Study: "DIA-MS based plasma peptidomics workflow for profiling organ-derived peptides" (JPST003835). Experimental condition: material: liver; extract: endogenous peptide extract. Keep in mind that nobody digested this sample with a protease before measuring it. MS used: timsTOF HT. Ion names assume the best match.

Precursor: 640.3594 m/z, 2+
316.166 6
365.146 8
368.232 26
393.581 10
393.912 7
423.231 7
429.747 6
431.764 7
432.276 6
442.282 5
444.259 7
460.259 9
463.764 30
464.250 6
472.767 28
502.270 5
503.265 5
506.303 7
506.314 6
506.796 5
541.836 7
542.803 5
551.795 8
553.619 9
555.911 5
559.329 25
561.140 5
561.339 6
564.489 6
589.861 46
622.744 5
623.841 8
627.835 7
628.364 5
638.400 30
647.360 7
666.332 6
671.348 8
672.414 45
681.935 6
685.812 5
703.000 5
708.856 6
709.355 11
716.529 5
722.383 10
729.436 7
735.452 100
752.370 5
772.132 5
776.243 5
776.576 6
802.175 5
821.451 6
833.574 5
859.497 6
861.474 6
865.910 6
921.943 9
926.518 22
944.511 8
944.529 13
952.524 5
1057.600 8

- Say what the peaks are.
  423.231: y4 | 460.259: b4 | 463.764: b9-H2O(2+) | 464.250: b9-NH3(2+) | 472.767: b9(2+) | 559.329: b5 | 672.414: b6 | 729.436: b7 | 926.518: b9-H2O | 944.529: b9 | 1057.600: b10

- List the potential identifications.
  M(+15.99)KIAVIGQSLFG
Confidence: very strong, 99%
Alternatives: -